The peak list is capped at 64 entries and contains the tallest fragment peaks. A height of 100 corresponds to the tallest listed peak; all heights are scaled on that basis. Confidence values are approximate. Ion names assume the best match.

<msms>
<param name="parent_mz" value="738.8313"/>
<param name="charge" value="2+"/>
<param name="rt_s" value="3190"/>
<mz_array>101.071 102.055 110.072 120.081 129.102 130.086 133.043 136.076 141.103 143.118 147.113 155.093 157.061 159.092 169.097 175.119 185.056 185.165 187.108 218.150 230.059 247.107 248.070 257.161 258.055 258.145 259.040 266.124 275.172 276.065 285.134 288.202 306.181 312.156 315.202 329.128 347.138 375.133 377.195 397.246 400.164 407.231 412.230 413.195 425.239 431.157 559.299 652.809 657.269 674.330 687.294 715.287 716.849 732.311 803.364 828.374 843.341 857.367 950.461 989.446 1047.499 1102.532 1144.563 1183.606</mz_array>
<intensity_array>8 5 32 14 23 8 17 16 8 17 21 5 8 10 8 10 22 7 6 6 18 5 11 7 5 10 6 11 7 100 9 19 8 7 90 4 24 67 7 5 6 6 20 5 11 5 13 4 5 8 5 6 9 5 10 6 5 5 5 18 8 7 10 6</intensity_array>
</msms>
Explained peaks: b2 276.065 | b3 375.133 | H immonium 110.072 | a3 347.138 | y1-H2O 129.102 | y1 147.113 | y3 412.230 | y7 989.446 | a1 133.043 | F immonium 120.081 | y4 559.299 | HQ internal 266.124 | a2 248.070 | W immonium 159.092 | y6 803.364 | y2-NH3 258.145 | FH internal 285.134 | y5 674.330 | y1-NH3 130.086 | Q immonium 101.071 | y2 275.172 | y8 1102.532 | y2-H2O 257.161 | DFH internal 400.164 | b10-NH3 2+ 657.269 | WED internal 431.157 | E immonium 102.055 | FHQ internal 413.195 | b2-H2O 258.055
Likeliest peptide: C[Carbamidomethyl]DVLWEDFHQK
Est. probability: 0.99
Elemental formula: C66H93N17O20S; Monoisotopic mass: 1475.6503 Da; Precursor mass error: -1.6 ppm; Intensity explained: 57%; Stretches of unproven order: C1-D2

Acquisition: Species: Mus musculus. Sample details: strain: C57BL/6J; material: hippocampus; time: 7 days after status epilepticus induction. Proteolysis: trypsin. Spectra from Q Exactive.